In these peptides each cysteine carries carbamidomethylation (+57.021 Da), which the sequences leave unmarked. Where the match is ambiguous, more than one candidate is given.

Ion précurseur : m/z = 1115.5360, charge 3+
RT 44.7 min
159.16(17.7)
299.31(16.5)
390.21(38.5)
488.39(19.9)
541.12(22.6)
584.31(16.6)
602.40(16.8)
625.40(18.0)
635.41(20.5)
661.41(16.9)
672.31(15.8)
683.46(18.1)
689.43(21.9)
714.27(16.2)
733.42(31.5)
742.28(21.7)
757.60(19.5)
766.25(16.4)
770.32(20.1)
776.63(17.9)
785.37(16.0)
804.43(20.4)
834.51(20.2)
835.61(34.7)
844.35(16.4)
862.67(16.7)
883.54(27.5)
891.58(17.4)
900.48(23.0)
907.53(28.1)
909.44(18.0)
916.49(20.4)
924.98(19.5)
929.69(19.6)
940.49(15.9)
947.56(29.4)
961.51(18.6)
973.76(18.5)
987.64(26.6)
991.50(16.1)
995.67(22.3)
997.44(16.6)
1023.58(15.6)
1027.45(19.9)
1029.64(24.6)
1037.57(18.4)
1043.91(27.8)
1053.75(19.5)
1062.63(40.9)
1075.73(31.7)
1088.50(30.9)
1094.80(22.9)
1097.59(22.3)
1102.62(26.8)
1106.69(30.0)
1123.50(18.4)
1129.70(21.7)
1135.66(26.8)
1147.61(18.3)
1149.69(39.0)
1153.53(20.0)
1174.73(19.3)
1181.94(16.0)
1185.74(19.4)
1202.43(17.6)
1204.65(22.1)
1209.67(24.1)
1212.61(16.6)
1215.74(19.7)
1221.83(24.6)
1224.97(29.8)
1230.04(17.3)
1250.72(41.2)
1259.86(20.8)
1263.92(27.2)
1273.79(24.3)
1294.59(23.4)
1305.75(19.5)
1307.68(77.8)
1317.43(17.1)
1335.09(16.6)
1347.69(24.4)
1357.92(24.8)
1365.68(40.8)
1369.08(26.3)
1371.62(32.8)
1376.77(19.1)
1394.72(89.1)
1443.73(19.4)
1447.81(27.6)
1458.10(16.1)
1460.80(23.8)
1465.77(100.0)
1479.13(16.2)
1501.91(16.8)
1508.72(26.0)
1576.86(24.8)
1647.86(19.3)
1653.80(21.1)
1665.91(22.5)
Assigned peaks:
390.21 → y4
602.40 → y6 +LV
733.42 → y7 +M
834.51 → y8 +T
947.56 → y9 +L
1062.63 → y10 +D
1149.69 → y11 +S
1250.72 → y12 +T
1307.68 → y13 +G
1394.72 → y14 +S
1465.77 → y15 +A
1665.91 → y17 +SI
961.51 → b11
1294.59 → b14 +VYA
1365.68 → b15 +A
940.49 → b19^2
1347.69 → b15-18
159.16 → Imm-W
Sequences that fit:
  IDQTSSSGGAGVYAAWQSIASGTSDLTMLVGGEK (99%)
Mass error: -0.5 ppm | Explained intensity: 28% | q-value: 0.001 | Precursor neutral mass: 3343.586 Da

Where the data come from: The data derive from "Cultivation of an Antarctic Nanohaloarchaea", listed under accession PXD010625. Experimental condition: run type: fraction series; organism: Candidatus Nanohaloarchaeum antarcticus with Halorubrum lacusprofundi (enrichment co-culture); material: cells (whole cell protein extract); extract: SDS-PAGE gel slice, in-gel trypsin digest; fraction: gel slice below 52 kDa. Proteins were digested with trypsin. Data acquired on Orbitrap Fusion Lumos. MS2 resolution: low (0.5 m/z tolerance).